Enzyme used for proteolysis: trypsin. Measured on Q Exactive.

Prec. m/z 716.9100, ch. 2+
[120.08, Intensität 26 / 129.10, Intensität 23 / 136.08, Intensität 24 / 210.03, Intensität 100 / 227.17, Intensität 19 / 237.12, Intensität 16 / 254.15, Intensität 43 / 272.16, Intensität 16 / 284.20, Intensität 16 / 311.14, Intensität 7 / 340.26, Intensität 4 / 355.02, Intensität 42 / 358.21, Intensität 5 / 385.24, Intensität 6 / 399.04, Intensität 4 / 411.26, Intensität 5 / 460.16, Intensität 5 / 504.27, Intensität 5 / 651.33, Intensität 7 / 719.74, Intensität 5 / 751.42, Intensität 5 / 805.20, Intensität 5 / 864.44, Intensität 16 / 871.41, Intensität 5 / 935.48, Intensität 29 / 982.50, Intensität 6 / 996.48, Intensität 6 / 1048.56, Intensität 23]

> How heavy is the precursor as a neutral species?
1431.805 Da, i.e. (m/z − 1.00728) × 2.

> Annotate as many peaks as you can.
254.15,b3-H2O
935.48,y8
120.08,Imm-F
129.10,y1-H2O
1048.56,y9
272.16,b3
864.44,y7
651.33,y5
385.24,b4
504.27,y4
340.26,LLL internal

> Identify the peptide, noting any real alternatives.
1. ASLLLANVFLDEK (almost certain, 99%)

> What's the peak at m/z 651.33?
Peak at m/z 651.33, assigned y5: the last 5 residues (FLDEK), charge 1+.

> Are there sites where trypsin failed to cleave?
Count: 0.

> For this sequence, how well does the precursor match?
A theoretical m/z of 716.9059 puts the error at +5.7 ppm.

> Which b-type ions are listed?
b3 and b4.